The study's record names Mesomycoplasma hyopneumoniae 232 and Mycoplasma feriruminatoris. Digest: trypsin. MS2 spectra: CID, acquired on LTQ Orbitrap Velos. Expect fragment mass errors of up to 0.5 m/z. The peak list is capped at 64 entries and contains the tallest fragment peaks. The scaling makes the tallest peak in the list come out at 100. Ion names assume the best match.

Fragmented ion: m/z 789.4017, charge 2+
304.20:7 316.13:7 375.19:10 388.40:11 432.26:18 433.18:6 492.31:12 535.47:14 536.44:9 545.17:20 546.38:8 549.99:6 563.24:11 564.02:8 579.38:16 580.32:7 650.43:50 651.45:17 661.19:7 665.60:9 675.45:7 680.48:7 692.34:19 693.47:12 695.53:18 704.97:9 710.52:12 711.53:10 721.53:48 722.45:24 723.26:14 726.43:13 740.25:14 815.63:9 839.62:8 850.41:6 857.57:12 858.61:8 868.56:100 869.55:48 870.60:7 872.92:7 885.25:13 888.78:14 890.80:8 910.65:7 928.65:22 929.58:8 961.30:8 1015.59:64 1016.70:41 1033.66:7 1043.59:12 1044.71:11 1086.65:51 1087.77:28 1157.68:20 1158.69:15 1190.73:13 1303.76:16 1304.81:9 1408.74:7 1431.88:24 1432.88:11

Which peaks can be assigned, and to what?
- y3 +IQK, 388.40
- y4 +F, 535.47
- y5 +D, 650.43
- y6 +A, 721.53
- y7 +F, 868.56
- y8 +F, 1015.59
- y9 +A, 1086.65
- y10 +A, 1157.68
- y10(2+), 579.38
- y11(2+) +Y, 661.19
- b5, 492.31
- b6 +A, 563.24
- b7 +F, 710.52
- b8 +F, 857.57
- b9 +A, 928.65
- b10 +D, 1043.59
- b11 +F, 1190.73
- b12 +I, 1303.76
- b13 +Q, 1431.88
- y7-H2O, 850.41
- b8-H2O, 839.62
- b9-H2O, 910.65
- y5 13C, 651.45
- y6 13C, 722.45
- b8 13C, 858.61
- y7 13C, 869.55
- b9 13C, 929.58
- y8 13C, 1016.70
- y9 13C, 1087.77
- y10 13C, 1158.69
- b12 13C, 1304.81
- b13 13C, 1432.88

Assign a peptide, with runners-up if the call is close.
GLSYAAFFADFIQK (secure, 99%)

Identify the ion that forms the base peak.
m/z 868.56 is y7: the last 7 residues (FADFIQK), charge 1+.

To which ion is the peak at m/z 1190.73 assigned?
Assignment for m/z 1190.73: b11, i.e. the first 11 residues (GLSYAAFFADF), charge 1+.